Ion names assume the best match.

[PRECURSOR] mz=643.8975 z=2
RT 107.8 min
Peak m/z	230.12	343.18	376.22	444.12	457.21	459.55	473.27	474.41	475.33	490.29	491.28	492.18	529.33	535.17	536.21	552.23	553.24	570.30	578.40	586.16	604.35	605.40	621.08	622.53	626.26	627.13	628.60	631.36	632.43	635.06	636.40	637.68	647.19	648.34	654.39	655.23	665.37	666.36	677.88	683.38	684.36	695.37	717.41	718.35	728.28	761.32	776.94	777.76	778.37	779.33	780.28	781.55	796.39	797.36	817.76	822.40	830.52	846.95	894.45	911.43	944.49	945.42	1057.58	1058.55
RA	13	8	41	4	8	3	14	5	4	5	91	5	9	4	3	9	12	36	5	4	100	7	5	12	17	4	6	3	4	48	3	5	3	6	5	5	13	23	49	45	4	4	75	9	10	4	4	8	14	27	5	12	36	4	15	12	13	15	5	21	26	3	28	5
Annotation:
- y1, 376.22
- y2, 491.28
- y3, 604.35
- y4, 717.41
- y5, 830.52
- y6, 944.49
- y7, 1057.58
- y7 2+, 529.33
- b2, 230.12
- b3, 343.18
- b4, 457.21
- b5, 570.30
- b6, 683.38
- b7, 796.39
- b8, 911.43
- b5-H2O, 552.23
- b5-NH3, 553.24
- b6-H2O, 665.37
- b6-NH3, 666.36
- b7-H2O, 778.37
- b7-NH3, 779.33
- b8-NH3, 894.45
- y2-H2O or y6 2+, 473.27
- parent-H2O 2+, 635.06
- y2 M+1, 492.18
- y3 M+1, 605.40
- b6 M+1, 684.36
- y4 M+1, 718.35
- b7-NH3 M+1, 780.28
- b7 M+1, 797.36
- y6 M+1, 945.42
- y7 M+1, 1058.55
Proposed peptide: TQLNLLLDK[TMT6plex] (confident, 99%)
Calculated monoisotopic mass: 1285.7808 Da | Share of listed intensity explained: 75% | Backbone bonds with an ion: 7 of 8 | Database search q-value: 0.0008 | Protein: Unconventional myosin-VI (MYO6, Q9UM54) | Location: 649-657 | Species: Homo sapiens | Residues whose order the peaks leave open: T1-Q2

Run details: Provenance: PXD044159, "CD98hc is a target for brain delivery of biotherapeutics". The biological source of the sample is Homo sapiens. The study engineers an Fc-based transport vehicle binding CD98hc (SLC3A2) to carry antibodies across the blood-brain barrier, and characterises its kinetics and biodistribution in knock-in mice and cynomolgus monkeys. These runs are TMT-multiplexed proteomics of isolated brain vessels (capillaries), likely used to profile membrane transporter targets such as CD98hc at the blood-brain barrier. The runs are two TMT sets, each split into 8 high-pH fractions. The protein sample was treated with trypsin for digestion. MS/MS on Orbitrap Fusion, fragmentation by CID. Expect fragment mass errors of up to 0.5 m/z.